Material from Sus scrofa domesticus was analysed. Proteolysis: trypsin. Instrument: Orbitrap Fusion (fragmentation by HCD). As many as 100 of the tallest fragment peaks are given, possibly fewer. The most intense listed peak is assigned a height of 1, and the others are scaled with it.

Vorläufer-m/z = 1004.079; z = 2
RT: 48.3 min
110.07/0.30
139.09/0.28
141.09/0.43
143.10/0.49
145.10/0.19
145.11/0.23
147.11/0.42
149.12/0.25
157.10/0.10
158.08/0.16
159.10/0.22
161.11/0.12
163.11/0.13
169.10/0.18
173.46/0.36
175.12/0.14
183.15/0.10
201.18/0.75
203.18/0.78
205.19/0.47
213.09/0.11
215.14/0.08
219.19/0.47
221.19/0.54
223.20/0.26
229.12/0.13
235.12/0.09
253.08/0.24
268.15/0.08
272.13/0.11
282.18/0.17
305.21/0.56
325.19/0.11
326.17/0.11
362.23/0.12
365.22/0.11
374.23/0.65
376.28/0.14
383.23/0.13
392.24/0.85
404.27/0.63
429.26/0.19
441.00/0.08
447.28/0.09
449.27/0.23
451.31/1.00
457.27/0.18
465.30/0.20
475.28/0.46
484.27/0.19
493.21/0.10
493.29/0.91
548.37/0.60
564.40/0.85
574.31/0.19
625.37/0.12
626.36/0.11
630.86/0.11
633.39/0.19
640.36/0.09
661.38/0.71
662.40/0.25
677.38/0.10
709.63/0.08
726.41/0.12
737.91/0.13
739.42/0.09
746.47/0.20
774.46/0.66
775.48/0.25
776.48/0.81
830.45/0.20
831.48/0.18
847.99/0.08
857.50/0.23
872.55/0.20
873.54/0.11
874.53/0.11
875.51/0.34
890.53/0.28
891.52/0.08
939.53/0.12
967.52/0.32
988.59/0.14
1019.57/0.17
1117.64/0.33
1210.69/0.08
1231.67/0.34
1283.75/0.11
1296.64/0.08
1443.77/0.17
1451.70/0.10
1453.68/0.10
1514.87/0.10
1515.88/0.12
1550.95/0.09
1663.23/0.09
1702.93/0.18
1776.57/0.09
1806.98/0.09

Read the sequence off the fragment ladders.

The neutral mass of the precursor (m/z 1004.079, 2+) is 2006.143 Da.

y ladder, starting at 19.018 for water plus a proton, read from the C-terminus:
y1 451.31: +432.29 = K(+304.21)
y2 564.40: +113.09 = L/I
y4 776.48: +212.08 = possibly D + P (order not shown)
y5 890.53: +114.05 = N
y6 1019.57: +129.04 = E
y? 1514.87: +495.30 = a gap (residues unknown)
Interval from the last y ion to the full peptide (MH+): 492.28 = possibly G + M, or S + T, after taking off the terminal +304.21 (order not shown)

b-ion ladder, read starting at the N-terminus, from a single proton (1.007):
b1 392.24: +391.23 = S with the terminal +304.21
b2 493.29: +101.05 = T
b4 661.38: +168.09 = possibly A + P (order not shown)
b5 774.46: +113.08 = L/I
b6 875.51: +101.05 = T
b7 988.59: +113.08 = L/I
b8 1117.64: +129.05 = E
b9 1231.67: +114.03 = N

Putting the steps together: (itraq8)-ST<gap 168.09>LTLEN<gap 212.08>LK(itraq8). This is not a full sequence. Each L may be isoleucine.

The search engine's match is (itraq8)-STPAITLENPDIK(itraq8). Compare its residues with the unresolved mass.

PA weighs 168.090, for the gap of 168.09.
PD weighs 212.080, for the gap of 212.08.
Calculated mass 2006.151 Da; observed 2006.143 Da.

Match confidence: near certain, 99%
Fragment ions: y(1) +K(itraq8) 451.31 | y(2) +I 564.40 | y(4) +PD 776.48 | y(5) +N 890.53 | y(6) +E 1019.57 | y(11) 1514.87 | b(1) +(itraq8)-S 392.24 | b(2) +T 493.29 | b(4) +PA 661.38 | b(5) +I 774.46 | b(6) +T 875.51 | b(7) +L 988.59 | b(8) +E 1117.64 | b(9) +N 1231.67 | b(11) +PD 1443.77 | y(3)-17 662.40 | b(2)-18 475.28 | b(6)-18 857.50 | a(2) 465.30 | a(4) 633.39 | a(5) 746.47 | y(11) M+1 1515.88